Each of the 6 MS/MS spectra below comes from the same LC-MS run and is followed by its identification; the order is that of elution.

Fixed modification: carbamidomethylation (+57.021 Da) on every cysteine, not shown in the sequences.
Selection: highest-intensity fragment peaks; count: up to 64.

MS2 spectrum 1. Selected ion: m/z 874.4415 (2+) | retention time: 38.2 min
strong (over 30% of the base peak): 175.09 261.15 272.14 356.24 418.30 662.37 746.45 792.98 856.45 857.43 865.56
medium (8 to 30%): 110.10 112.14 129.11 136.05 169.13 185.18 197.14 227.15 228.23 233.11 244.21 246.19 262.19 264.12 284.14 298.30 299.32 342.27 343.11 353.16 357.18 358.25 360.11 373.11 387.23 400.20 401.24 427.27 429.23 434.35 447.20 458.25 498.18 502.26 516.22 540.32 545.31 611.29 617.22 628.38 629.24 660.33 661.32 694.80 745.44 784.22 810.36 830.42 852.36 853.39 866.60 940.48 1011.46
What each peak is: 175.09 = y1 | 418.30 = y3 | 694.80 = y13²⁺ | 792.98 = y15²⁺ | 261.15 = b2 | 360.11 = b3 | 447.20 = b4 | 400.20 = y3-H2O | 617.22 = y5-NH3 | 852.36 = y7-H2O | 940.48 = y8-NH3 | 1011.46 = y9-NH3 | 342.27 = b3-H2O | 429.23 = b4-H2O | 233.11 = a2 | 516.22 = b5-H2O or y4-NH3 | 865.56 = prec-H2O²⁺ | 110.10 = imm H
Possible sequences:
1. YPVSSSVASHVTDSRR: 0.90
Monoisotopic mass: 1746.8649 Da; Explained intensity: 38%; Observed mass: 1746.868 Da; Order not fixed by the main ion series: S5-D13, S14-R15

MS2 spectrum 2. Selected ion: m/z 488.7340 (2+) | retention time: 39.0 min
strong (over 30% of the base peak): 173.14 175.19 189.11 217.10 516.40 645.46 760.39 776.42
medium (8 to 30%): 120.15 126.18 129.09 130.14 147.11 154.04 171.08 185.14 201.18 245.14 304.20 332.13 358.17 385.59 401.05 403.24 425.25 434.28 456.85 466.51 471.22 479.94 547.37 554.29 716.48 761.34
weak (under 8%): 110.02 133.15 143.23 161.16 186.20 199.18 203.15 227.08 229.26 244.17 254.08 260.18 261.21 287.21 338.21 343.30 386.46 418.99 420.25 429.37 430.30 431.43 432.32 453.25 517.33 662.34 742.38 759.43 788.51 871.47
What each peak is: 175.19 = y1 | 304.20 = y2 | 403.24 = y3 | 516.40 = y4 | 645.46 = y5 | 760.39 = y6 | 217.10 = b2 | 332.13 = b3 | 287.21 = y2-NH3 | 742.38 = y6-H2O | 871.47 = y7-H2O | 199.18 = b2-H2O | 189.11 = a2 | 479.94 = prec-H2O²⁺ | 517.33 = y4 M+1 | 761.34 = y6 M+1
Possible sequences:
1. SEDELVER: 0.99
Monoisotopic mass: 975.4509 Da; Explained intensity: 46%; Observed mass: 975.453 Da; Order not fixed by the main ion series: S1-E2

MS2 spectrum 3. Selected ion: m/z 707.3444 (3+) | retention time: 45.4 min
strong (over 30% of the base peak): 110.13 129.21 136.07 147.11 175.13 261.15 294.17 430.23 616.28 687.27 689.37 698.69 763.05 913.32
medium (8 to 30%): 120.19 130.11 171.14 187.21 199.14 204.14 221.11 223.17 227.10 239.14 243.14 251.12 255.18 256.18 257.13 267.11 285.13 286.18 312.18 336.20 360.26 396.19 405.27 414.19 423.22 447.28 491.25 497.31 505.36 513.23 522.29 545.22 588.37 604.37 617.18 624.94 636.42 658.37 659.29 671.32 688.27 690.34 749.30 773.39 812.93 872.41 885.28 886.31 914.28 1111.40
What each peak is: 147.11 = y1 | 204.14 = y2 | 261.15 = y3 | 360.26 = y4 | 497.31 = y5 | 872.41 = y8 | 505.36 = y9²⁺ | 604.37 = y11²⁺ | 136.07 = b2²⁺ | 616.28 = b5 | 687.27 = b6 | 913.32 = b8 | 1111.40 = b10 | 624.94 = b11²⁺ | 698.69 = b12²⁺ | 763.05 = b13²⁺ | 689.37 = b12-H2O²⁺ | 129.21 = a1 | 243.14 = a2 or y3-H2O | 110.13 = imm H | 120.19 = imm F | 617.18 = b5 M+1 | 688.27 = b6 M+1 | 914.28 = b8 M+1
Possible sequences:
1. RNESEAPEPTHFEVHVGGK: 0.99
Monoisotopic mass: 2119.0083 Da; Explained intensity: 49%; Organism: Salmonella phage; Observed mass: 2119.011 Da; Order not fixed by the main ion series: R1-N2, E3-E5, P7-E8, P9-T10

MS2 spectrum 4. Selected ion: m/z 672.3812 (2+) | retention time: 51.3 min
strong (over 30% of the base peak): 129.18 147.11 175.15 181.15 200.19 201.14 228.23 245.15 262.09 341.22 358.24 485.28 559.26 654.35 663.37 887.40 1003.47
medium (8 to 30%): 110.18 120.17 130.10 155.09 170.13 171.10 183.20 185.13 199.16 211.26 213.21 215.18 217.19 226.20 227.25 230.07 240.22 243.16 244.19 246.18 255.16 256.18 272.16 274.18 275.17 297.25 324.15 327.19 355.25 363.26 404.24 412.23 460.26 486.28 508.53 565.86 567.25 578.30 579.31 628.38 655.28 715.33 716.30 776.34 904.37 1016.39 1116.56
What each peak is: 147.11 = y1 | 404.24 = y3 | 776.34 = y7 | 904.37 = y8 | 1003.47 = y9 | 1116.56 = y10 | 559.26 = y10²⁺ | 228.23 = b2 | 341.22 = b3 | 129.18 = y1-H2O | 211.26 = b2-NH3 | 324.15 = b3-NH3 | 200.19 = a2 | 412.23 = a4
Possible sequences:
1. NLLVQLGSDEKK: 0.99
Monoisotopic mass: 1342.7456 Da; Explained intensity: 33%; Observed mass: 1342.748 Da; Order not fixed by the main ion series: N1-L2, L6-D9, E10-K11

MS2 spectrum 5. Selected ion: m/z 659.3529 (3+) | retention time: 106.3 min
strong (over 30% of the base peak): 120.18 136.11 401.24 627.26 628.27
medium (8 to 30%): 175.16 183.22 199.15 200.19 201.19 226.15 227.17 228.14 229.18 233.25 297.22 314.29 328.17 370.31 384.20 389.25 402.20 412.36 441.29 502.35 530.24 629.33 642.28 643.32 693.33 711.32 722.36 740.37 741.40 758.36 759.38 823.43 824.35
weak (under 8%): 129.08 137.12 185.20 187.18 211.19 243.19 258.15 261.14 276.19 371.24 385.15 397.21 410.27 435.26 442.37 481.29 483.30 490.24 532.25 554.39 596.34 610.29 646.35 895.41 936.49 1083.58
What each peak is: 175.16 = y1 | 722.36 = y6 | 401.24 = b4 | 627.26 = b6 | 314.29 = b6²⁺ | 759.38 = b14²⁺ | 328.17 = y3-NH3 | 481.29 = y9-H2O²⁺ | 199.15 = b2-NH3 | 384.20 = b4-NH3 | 610.29 = b6-NH3 | 136.11 = imm Y
Possible sequences:
1. QSGQLIEQLSLGVYDAVR: 0.90
Monoisotopic mass: 1975.0375 Da; Explained intensity: 35%; Observed mass: 1975.037 Da; Order not fixed by the main ion series: Q1-Q4, E7-G12, V13-Y14, D15-V17

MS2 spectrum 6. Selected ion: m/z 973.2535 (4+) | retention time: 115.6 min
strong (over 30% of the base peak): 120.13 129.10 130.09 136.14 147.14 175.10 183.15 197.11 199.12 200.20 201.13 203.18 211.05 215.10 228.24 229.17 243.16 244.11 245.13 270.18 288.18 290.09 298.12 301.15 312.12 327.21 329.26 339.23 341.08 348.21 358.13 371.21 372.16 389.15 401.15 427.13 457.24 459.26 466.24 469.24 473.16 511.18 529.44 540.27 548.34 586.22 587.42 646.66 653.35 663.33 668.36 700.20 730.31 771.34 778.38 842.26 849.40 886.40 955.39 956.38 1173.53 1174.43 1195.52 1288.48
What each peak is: 175.10 = y1 | 288.18 = y2 | 401.15 = y3 | 548.34 = y4 | 663.33 = y5 | 778.38 = y6 | 849.40 = y7 | 1173.53 = y10 | 1288.48 = y11 | 211.05 = b2 | 540.27 = b5 | 653.35 = b6 | 1195.52 = b13 | 270.18 = y2-H2O | 183.15 = a2 | 120.13 = imm F | 1174.43 = y10 M+1
Possible sequences:
1. LPLSEIGGGADANPIQNLSGADGIVEIDPNIADDFIIR: 0.90
Monoisotopic mass: 3888.9745 Da; Explained intensity: 29%; Organism: Salmonella phage; Observed mass: 3888.985 Da; Order not fixed by the main ion series: L1-P2, L3-E5, G7-N13, P14-I27, P29-I31

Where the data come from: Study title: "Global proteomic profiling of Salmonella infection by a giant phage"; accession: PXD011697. Sample origin: Salmonella phage SPN3US. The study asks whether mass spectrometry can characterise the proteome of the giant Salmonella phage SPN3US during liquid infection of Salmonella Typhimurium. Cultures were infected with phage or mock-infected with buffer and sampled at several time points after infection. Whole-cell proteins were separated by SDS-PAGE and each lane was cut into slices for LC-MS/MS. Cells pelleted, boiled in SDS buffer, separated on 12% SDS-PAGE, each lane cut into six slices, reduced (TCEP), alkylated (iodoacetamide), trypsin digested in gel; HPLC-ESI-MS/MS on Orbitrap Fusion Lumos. Experimental condition: material: cells; medium: M9CA medium with glucose. Peptides were produced with trypsin as the protease. Measured on Orbitrap Fusion Lumos. Fragment masses are of low resolution, good to about 0.5 m/z.